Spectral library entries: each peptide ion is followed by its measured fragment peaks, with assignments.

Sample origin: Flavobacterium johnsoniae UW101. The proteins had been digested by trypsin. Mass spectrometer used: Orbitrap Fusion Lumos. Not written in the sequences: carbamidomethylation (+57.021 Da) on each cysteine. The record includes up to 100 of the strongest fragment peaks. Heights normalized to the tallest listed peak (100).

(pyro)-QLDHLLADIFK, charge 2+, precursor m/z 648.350
• 116.096, 2
• 120.080, 54 <imm. F>
• 121.407, 2
• 129.101, 30 <y1-H2O>
• 130.081, 2
• 130.085, 30 <y1-NH3>
• 147.106, 3
• 147.112, 45 <y1>
• 197.126, 3 <a2>
• 201.122, 3
• 210.862, 2
• 223.154, 3 <internal HL-CO>
• 225.097, 7
• 227.174, 3 <internal LL>
• 233.163, 4
• 236.065, 3
• 251.149, 4 <internal HL>
• 275.167, 2
• 276.169, 7 <y2-H2O>
• 294.180, 47 <y2>
• 300.154, 13 <internal LAD>
• 366.176, 4 <internal LDH>
• 385.242, 4
• 407.264, 11 <y3>
• 413.237, 11 <internal LLAD>
• 431.201, 3
• 449.212, 59 <a4>
• 477.207, 100 <b4>
• 478.780, 5 <y8^2>
• 496.240, 3
• 520.403, 2
• 522.292, 4 <y4>
• 544.284, 3
• 550.296, 9
• 562.295, 28 <a5>
• 590.290, 66 <b5>
• 593.325, 7 <y5>
• 675.380, 3 <a6>
• 703.373, 34 <b6>
• 706.408, 16 <y6>
• 774.410, 16 <b7>
• 819.492, 13 <y7>
• 889.435, 84 <b8>
• 974.527, 6 <a9>
• 1002.519, 8 <b9>
• 1016.715, 3
Probability: 0.99

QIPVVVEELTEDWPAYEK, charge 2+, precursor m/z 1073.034
• 159.091, 4 <imm. W>
• 169.096, 8
• 169.133, 60
• 171.148, 8
• 175.118, 6
• 175.400, 4
• 196.143, 18
• 197.127, 99
• 199.143, 9
• 212.104, 5
• 214.154, 65 <a2>
• 219.078, 9
• 224.139, 16 <b2-H2O>
• 229.118, 6
• 235.107, 6
• 242.149, 20 <b2>
• 258.143, 16 <y2-H2O>
• 259.091, 6
• 261.622, 5
• 276.154, 7 <y2>
• 296.195, 73 <internal PVV>
• 322.175, 7 <b3-NH3>
• 328.184, 8 <internal VVE>
• 332.159, 13 <internal PAY>
• 339.202, 6 <b3>
• 346.123, 10 <internal TED>
• 358.158, 6 <internal VEE>
• 367.269, 10
• 395.264, 16 <internal PVVV>
• 420.254, 7 <b4-H2O>
• 421.241, 12 <b4-NH3>
• 433.538, 6
• 439.218, 16 <y3>
• 455.209, 6
• 457.228, 9 <internal VVEE>
• 461.201, 22 <internal PAYE>
• 510.253, 8 <y4>
• 524.305, 11 <internal PVVVE>
• 543.288, 6
• 554.277, 7
• 597.703, 6
• 601.096, 6
• 607.306, 100 <y5>
• 618.334, 11
• 653.348, 22 <internal PVVVEE>
• 759.720, 6
• 793.383, 42 <y6>
• 848.420, 9
• 909.415, 7
• 961.509, 12
• 1030.550, 12
• 1037.451, 14 <y8>
• 1108.564, 11
• 1111.547, 7
• 1138.502, 18 <y9>
• 1221.651, 10
• 1251.574, 9 <y10>
• 1383.912, 6
• 1448.771, 7
• 1491.654, 8 <y12-H2O>
• 1509.667, 11 <y12>
• 1569.597, 7
• 1606.856, 9
• 1608.728, 12 <y13>
• 1708.799, 7
• 1817.022, 6
Probability: 0.99

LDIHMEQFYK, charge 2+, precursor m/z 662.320
• 120.080, 49 <imm. F>
• 129.101, 64 <y1-H2O>
• 130.085, 42 <y1-NH3>
• 136.075, 85 <imm. Y>
• 147.112, 61 <y1>
• 157.132, 3
• 166.060, 18
• 178.133, 11
• 183.112, 9
• 193.107, 10
• 201.122, 22 <a2>
• 206.128, 3
• 223.154, 13 <internal IH-CO>
• 229.117, 32 <b2>
• 234.123, 11
• 240.097, 5 <internal EQ-H2O>
• 241.111, 5 <internal HM-CO>
• 244.164, 4
• 248.138, 3 <internal QF-CO>
• 251.149, 32 <internal IH>
• 258.107, 9 <internal EQ>
• 261.089, 8 <internal ME>
• 269.105, 30 <internal HM>
• 276.133, 5 <internal QF>
• 283.142, 10 <internal FY-CO>
• 292.164, 9 <y2-H2O>
• 310.175, 55 <y2>
• 311.138, 3 <internal FY>
• 321.154, 5
• 322.186, 10
• 348.165, 6
• 366.175, 17 <internal DIH>
• 378.687, 5
• 380.137, 13 <internal HME-H2O>
• 382.189, 13 <internal IHM>
• 387.164, 8 <internal EQF-H2O>
• 389.147, 35 <internal MEQ>
• 394.170, 8
• 398.147, 11 <internal HME>
• 405.175, 9 <internal EQF>
• 415.174, 4
• 433.253, 5
• 434.237, 4
• 439.196, 4 <internal QFY>
• 451.264, 25 <a4>
• 457.242, 28 <y3>
• 479.259, 39 <b4>
• 485.226, 3
• 491.724, 84 <y7^2>
• 497.215, 9 <internal DIHM>
• 507.189, 3
• 508.219, 5
• 511.231, 7 <internal IHME>
• 526.205, 27 <internal HMEQ>
• 528.257, 4
• 534.300, 9
• 536.214, 15 <internal MEQF>
• 548.265, 15 <y8^2>
• 567.290, 10 <y4-H2O>
• 568.275, 11 <y4-NH3>
• 582.304, 7 <a5>
• 585.299, 17 <y4>
• 605.778, 7 <y9^2>
• 610.298, 23 <b5>
• 626.257, 11
• 639.288, 14
• 645.278, 12
• 654.255, 3
• 656.250, 3
• 673.272, 28
• 696.331, 7 <y5-H2O>
• 699.276, 4
• 711.347, 5 <a6>
• 714.341, 43 <y5>
• 721.331, 3 <b6-H2O>
• 739.340, 27 <b6>
• 754.314, 17
• 756.367, 11
• 786.355, 12
• 808.340, 6
• 809.368, 5
• 836.334, 15
• 839.402, 5 <a7>
• 845.381, 100 <y6>
• 849.386, 4 <b7-H2O>
• 854.348, 4
• 854.502, 3
• 867.397, 45 <b7>
• 873.388, 3
• 901.381, 11
• 938.417, 5
• 949.416, 3
• 965.423, 4
• 982.438, 50 <y7>
• 986.468, 8 <a8>
• 997.450, 3
• 1014.464, 18 <b8>
• 1085.483, 15
• 1095.521, 7 <y8>
• 1210.548, 5 <y9>
Probability: 0.99